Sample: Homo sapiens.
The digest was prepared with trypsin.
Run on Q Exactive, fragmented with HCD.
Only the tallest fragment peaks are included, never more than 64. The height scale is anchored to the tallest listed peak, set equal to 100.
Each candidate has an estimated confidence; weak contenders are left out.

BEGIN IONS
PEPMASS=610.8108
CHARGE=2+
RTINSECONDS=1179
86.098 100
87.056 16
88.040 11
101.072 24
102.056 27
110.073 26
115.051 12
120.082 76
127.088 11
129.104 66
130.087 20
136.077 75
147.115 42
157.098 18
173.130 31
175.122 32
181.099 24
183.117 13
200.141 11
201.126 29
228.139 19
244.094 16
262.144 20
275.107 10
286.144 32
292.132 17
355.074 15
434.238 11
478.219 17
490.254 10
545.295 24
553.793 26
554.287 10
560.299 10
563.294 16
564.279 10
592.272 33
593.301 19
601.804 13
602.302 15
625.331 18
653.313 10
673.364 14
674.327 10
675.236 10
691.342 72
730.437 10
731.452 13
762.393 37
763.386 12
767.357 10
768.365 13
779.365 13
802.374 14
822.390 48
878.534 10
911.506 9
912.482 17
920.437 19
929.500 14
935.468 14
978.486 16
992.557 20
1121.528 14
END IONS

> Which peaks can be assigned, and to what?
y1 +R (175.122), y4 +TGT (434.238), y6 +QE (691.342), y7 +M (822.390), y8 +I (935.468), y10 +GE (1121.528), b2 +VG (157.098), b3 +E (286.144), y6-NH3 (674.327), a2 (129.104), prec-H2O++ (601.804), prec-NH3++ (602.302), imm(L/I) (86.098), imm(Q) (101.072), imm(E) (102.056)

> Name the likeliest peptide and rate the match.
{"VGEIMQETGTR": "almost certain, 99%"}